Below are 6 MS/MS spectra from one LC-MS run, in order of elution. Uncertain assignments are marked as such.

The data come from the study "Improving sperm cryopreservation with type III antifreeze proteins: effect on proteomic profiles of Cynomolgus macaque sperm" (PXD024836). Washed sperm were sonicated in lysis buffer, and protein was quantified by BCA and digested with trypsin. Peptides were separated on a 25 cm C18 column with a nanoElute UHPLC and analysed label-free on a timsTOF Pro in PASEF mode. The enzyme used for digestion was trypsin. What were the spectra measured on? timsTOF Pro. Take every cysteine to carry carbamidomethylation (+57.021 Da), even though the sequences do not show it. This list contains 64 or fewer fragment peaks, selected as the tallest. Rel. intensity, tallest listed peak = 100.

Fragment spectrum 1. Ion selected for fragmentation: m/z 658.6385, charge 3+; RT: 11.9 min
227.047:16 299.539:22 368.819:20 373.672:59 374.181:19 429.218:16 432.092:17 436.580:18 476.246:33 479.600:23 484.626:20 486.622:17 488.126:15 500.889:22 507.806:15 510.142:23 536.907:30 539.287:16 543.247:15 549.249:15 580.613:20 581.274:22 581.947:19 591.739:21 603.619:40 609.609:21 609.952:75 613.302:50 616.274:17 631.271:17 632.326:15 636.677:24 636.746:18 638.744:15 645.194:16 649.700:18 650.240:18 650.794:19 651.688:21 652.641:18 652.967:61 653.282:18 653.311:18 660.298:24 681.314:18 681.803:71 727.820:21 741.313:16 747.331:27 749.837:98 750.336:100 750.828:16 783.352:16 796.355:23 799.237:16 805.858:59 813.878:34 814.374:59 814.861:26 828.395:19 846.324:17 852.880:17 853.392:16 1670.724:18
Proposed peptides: {"FSIQHTYHVDANDRDR": "70%"}
Matched peaks:
373.672 → y_6 2+
429.218 → y_3-NH3
476.246 → b_4
549.249 → y_9 2+
613.302 → b_5
652.641 → precursor-H2O 3+
652.967 → precursor-NH3 3+
681.314 → y_11 2+
741.313 → y_12-NH3 2+
749.837 → y_12 2+
750.336 → y_12 2+ isotope
813.878 → y_13 2+
814.374 → y_13 2+ isotope

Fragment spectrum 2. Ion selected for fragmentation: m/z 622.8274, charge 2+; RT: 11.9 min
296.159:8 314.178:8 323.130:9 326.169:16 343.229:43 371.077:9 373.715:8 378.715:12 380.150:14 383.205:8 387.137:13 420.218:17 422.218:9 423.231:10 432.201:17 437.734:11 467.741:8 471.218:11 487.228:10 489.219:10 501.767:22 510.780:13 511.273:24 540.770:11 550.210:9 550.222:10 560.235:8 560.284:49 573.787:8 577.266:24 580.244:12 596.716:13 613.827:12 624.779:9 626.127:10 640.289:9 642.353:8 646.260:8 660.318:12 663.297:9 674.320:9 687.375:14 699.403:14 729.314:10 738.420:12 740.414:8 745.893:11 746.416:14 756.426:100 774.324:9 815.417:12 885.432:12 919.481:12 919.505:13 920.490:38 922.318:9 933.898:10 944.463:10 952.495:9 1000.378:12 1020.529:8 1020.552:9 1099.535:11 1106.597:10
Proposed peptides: {"[Glu->pyro-Glu]-EITYGNNKPVK": "55%"}
Matched peaks:
326.169 → b_3
343.229 → y_3
378.715 → y_7 2+
471.218 → b_4-H2O
501.767 → y_9-H2O 2+
510.780 → y_9 2+
540.770 → b_10-H2O 2+
613.827 → precursor-H2O 2+
699.403 → y_6
756.426 → y_7
774.324 → b_7
919.505 → y_8
1020.552 → y_9

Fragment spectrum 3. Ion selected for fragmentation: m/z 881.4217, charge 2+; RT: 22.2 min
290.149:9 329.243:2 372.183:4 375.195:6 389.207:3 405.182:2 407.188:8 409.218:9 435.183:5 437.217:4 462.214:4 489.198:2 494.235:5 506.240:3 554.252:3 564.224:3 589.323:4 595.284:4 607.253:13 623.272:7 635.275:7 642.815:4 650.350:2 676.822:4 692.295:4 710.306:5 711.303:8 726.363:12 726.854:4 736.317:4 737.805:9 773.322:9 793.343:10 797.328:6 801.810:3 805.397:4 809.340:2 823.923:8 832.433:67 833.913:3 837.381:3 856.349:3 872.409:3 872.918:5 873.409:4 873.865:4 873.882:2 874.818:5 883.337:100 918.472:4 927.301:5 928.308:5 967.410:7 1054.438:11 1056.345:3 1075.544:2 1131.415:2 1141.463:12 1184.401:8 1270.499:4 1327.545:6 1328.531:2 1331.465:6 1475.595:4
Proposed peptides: {"VIVSNHNLT[Phospho]DTVQNK": "20%", "VIVS[Phospho]NHNLTDTVQNK": "15%"}
Matched peaks (top candidate):
372.183 → y_3-NH3
389.207 → y_3
589.323 → y_5
650.350 → b_6
676.822 → y_12-H3PO4 2+
726.363 → y_13-H3PO4 2+
832.433 → precursor-H3PO4 2+
872.409 → precursor-H2O 2+
872.918 → precursor-NH3 2+
1075.544 → b_10-H3PO4

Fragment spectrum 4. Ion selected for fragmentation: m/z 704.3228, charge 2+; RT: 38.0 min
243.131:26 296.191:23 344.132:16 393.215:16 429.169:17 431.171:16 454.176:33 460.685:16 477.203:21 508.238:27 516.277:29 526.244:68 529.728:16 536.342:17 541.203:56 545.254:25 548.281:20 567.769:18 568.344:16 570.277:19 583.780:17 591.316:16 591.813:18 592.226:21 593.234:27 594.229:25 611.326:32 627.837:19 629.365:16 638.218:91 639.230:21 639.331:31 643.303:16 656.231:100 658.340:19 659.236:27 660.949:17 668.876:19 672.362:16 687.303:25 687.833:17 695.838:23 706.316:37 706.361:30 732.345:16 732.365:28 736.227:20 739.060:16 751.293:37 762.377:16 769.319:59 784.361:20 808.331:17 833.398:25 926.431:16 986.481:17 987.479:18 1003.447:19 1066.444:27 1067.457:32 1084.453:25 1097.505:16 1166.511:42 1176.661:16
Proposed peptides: {"EIVS[Dehydrated]DLIDSCM[Oxidation]K": "35%", "E[Dehydrated]IVSDLIDSCM[Oxidation]K": "25%", "EIVSD[Dehydrated]LIDSCM[Oxidation]K": "20%"}
Matched peaks (top candidate):
243.131 → b_2
393.215 → b_4-H2O
454.176 → y_3
508.238 → b_5-H2O
526.244 → b_5
541.203 → y_4
638.218 → y_5-H2O
639.331 → b_6
656.231 → y_5
751.293 → y_6-H2O
769.319 → y_6
1066.444 → y_9
1067.457 → y_9 isotope

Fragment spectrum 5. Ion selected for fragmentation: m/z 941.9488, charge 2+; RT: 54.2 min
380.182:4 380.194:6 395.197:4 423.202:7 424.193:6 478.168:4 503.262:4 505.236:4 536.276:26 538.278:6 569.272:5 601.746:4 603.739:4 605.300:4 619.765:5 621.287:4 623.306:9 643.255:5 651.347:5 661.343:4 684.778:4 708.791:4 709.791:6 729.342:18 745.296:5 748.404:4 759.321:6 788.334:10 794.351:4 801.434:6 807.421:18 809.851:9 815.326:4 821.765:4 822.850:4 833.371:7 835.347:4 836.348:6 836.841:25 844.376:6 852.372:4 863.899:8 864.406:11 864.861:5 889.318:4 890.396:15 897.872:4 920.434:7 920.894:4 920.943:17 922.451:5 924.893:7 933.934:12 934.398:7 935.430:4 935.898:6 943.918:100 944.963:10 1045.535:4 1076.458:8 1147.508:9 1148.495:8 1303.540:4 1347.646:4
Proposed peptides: {"[Carbamyl]-IHEISLADAGTYYCVK": "90%"}
Matched peaks:
395.197 → a_3
423.202 → b_3
536.276 → b_4
569.272 → y_4
605.300 → b_5-H2O
623.306 → b_5
807.421 → b_7
833.371 → y_6
863.899 → y_15 2+
864.406 → y_15 2+ isotope
890.396 → y_7
922.451 → b_8
1076.458 → y_9
1147.508 → y_10

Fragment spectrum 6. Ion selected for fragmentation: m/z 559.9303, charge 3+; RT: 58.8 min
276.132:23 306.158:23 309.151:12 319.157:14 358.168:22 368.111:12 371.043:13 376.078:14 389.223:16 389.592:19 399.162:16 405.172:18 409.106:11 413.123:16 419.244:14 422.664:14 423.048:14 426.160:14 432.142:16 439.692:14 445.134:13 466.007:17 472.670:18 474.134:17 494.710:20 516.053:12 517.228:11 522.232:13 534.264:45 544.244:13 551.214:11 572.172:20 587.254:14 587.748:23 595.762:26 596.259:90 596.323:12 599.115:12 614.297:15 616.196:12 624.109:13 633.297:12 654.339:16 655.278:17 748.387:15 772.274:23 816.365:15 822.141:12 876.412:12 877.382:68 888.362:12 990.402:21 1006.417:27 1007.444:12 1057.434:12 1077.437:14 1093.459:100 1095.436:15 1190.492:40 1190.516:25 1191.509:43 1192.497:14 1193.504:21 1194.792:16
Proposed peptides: {"IFQVPSEMT[Dehydrated]EDIMR": "55%", "IFQVPSEMTE[Dehydrated]DIMR": "30%"}
Matched peaks (top candidate):
306.158 → y_2
389.223 → b_3
419.244 → y_3
494.710 → y_8-H2O 2+
534.264 → y_4
587.254 → y_10-NH3 2+
595.762 → y_10 2+
877.382 → y_7
1006.417 → y_8
1093.459 → y_9
1190.516 → y_10